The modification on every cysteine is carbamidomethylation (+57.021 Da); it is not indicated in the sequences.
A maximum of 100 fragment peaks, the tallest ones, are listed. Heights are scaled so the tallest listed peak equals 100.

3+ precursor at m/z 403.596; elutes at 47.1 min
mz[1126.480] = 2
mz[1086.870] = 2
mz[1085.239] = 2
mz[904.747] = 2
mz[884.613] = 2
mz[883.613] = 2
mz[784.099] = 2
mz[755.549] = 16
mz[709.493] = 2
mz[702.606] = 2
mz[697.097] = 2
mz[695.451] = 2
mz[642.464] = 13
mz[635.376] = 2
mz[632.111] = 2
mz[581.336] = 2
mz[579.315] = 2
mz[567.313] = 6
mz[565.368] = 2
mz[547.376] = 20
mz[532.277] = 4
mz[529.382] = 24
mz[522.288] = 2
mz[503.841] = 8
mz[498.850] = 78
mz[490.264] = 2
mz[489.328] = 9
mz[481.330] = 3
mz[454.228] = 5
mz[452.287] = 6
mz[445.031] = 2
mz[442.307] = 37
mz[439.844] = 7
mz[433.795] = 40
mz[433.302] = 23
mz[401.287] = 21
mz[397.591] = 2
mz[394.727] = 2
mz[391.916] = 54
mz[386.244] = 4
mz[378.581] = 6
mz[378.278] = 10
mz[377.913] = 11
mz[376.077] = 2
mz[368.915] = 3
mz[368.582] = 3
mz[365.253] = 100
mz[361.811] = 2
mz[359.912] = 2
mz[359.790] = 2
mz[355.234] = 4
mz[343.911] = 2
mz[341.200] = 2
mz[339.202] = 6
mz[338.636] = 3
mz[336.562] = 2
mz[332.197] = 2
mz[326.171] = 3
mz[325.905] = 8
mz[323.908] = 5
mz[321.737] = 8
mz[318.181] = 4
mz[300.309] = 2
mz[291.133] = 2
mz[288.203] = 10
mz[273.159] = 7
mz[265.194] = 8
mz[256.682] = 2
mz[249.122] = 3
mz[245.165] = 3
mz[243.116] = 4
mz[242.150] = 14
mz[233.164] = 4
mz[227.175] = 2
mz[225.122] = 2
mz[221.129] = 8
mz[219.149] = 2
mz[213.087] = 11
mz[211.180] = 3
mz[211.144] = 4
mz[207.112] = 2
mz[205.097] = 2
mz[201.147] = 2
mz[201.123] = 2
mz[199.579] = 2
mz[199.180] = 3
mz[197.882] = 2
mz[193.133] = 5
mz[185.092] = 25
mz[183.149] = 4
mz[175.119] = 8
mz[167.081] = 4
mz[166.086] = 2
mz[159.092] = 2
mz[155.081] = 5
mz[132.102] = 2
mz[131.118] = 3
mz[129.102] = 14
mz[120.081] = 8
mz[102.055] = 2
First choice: DPLQIIKIIR [firm]
Modifications: none | Molecular formula: C56H101N15O14 | Bonds covered: 9 of 9 | Measured neutral mass: 1207.766 Da | Order taken from the database: none
Labelled peaks:
365.253: y9+++
498.850: y8++
433.795: y7-NH3++
442.307: y7++
185.092: a2
529.382: y4
401.287: y3
547.376: y9++
755.549: y6
242.150: int(LQ)
642.464: y5
213.087: b2
378.278: y6++
288.203: y2
265.194: y4++
321.737: y5++
175.119: y1
452.287: b8-H2O++
567.313: b5
339.202: int(PLQ)
454.228: b4
355.234: int(LQI)
183.149: int(PL-CO)
211.144: int(PL)
199.180: int(II-CO)
326.171: b3
201.147: y3++
397.591: parent-H2O+++
565.368: int(PLQII)
884.613: y7 13C
256.682: y4-NH3++
883.613: y7
227.175: int(II)

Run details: Experimental condition: run type: standard. How were the ions fragmented? By HCD. No biological sample was used; the peptides were synthesised.